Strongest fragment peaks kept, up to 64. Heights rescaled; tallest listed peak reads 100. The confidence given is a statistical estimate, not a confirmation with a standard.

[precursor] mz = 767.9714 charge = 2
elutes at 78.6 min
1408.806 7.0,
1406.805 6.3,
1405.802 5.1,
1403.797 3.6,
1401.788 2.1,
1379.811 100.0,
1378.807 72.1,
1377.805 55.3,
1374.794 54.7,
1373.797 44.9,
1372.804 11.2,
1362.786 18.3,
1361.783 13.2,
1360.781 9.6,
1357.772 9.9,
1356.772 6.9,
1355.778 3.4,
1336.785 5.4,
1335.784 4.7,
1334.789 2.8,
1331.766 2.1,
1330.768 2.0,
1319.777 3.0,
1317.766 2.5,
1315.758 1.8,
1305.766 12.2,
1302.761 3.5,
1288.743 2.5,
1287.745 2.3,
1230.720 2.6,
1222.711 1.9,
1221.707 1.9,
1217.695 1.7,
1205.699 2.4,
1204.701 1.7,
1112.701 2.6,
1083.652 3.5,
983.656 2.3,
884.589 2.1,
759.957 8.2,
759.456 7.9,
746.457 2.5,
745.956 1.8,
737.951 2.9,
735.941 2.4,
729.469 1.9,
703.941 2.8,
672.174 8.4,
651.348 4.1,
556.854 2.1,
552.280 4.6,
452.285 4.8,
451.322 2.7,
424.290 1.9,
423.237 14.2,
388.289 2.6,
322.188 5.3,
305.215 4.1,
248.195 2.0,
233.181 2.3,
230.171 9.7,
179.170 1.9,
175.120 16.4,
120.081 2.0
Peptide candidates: {"(tmtpro)-FK(tmtpro)VETFR": "90%"}
Modified residues: a TMTpro tag on the N-terminus and a TMTpro tag on K2; Calculated mass: 1533.9164 Da; Cleavages seen: 6 of 6; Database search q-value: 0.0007; Observed mass: 1533.928 Da
Fragment ions:
imm(F)	120.08
y1	175.12
tag ion	305.22
y2	322.19
y3	423.24
a1	424.29
b1	452.29
y4	552.28
b4(2+)	556.85
y5	651.35
precursor-17(2+)	759.46
precursor-17(2+) 13C	759.96
b2	884.59
b3	983.66
y6	1083.65
b4	1112.70

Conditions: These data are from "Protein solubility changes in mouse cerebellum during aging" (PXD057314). The origin of the sample is Mus musculus. Sample conditions: run type: fraction series; material: cerebellum; fraction: 30. Cleaved with trypsin. The peptide ions were fragmented by HCD; the mass spectrometer was Orbitrap Exploris 480.